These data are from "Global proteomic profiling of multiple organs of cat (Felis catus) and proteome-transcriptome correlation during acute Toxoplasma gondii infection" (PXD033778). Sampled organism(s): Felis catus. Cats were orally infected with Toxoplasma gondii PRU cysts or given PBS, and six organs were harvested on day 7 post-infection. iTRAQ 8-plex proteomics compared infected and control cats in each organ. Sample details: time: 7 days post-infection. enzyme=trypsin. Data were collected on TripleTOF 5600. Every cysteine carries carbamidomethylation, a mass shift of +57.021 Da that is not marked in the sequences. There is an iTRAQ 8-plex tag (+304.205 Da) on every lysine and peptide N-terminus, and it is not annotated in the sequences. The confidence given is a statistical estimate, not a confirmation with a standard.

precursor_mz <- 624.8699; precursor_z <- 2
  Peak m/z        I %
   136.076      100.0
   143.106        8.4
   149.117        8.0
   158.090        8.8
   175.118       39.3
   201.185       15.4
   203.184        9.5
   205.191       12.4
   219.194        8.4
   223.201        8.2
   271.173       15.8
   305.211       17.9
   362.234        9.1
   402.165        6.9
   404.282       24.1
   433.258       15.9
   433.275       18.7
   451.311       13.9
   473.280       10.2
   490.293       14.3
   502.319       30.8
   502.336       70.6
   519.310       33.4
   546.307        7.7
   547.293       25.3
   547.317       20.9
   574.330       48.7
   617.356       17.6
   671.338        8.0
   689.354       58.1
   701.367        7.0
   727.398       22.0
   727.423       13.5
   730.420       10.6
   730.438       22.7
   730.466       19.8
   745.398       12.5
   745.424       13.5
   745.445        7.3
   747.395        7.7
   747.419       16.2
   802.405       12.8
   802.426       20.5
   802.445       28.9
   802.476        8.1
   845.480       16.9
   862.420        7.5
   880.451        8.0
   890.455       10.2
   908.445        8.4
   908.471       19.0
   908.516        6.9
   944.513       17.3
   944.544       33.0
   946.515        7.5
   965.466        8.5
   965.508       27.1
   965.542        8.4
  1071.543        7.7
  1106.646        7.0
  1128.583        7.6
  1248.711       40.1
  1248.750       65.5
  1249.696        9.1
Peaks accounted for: 158.090 (y1-NH3) | 175.118 (y1) | 271.173 (y2-NH3) | 305.211 (cleaved tag) | 404.282 (b1) | 519.310 (b2) | 617.356 (y5) | 730.438 (y6) | 845.480 (y7) | 1248.750 (p)
Match: VDITDLIR [0.45]; VDIDTLIR [0.35]; VDTLEVIR [0.10]